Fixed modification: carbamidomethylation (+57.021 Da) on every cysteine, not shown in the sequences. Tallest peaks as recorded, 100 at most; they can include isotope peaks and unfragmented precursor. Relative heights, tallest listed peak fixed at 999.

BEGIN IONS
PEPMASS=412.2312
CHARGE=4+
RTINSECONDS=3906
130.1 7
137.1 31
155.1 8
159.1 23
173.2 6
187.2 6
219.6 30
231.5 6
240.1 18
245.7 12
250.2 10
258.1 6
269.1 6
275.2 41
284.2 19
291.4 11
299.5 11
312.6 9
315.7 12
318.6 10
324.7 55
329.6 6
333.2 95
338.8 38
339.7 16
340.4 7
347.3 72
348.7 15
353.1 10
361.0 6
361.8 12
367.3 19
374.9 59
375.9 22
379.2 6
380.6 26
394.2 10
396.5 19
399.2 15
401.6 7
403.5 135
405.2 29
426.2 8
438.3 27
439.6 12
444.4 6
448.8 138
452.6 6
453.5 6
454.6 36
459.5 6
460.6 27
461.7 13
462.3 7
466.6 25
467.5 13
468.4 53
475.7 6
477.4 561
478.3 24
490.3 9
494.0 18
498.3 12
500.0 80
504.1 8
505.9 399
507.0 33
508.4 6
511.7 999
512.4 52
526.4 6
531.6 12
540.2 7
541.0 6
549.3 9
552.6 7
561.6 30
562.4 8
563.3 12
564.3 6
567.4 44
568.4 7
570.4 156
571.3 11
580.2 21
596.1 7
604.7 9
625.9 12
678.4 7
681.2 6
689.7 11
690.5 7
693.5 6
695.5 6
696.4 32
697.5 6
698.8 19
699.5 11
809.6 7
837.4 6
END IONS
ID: IK[Label:13C(6)15N(2)]EQWGSLEEFK[Label:13C(6)15N(2)]K[Label:13C(6)15N(2)] (confidence 99%)
Chemical formula: C57[13C]18H116N12[15N]6O22
Precursor error: +1.2 ppm
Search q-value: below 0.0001
Taxon: Staphylococcus aureus
Neutral mass: 1644.896 Da
Stretches of unproven order: K2-Q4, F11-K13
Labelled peaks: 511.7: y12+++, 477.4: y8++, 505.9: y12-H2O+++, 570.4: y9++, 448.8: y7++, 347.3: b5++, 468.4: y8-H2O++, 567.4: y4, 696.4: y5, 405.2: y6++, 438.3: y3, 159.1: imm. W, 568.4: y4 isotope, 697.5: y5 isotope

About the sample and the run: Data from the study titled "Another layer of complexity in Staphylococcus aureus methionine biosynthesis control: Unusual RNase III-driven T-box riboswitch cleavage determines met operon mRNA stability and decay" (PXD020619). The sample derives from Staphylococcus aureus subsp. aureus str. Newman. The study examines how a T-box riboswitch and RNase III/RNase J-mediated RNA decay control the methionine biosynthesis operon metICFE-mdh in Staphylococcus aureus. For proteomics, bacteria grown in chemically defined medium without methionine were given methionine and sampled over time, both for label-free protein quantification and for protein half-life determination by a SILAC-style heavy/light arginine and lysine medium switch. The digestion used trypsin. Spectra were acquired by CID fragmentation. Fragment m/z values are accurate only to about 0.5.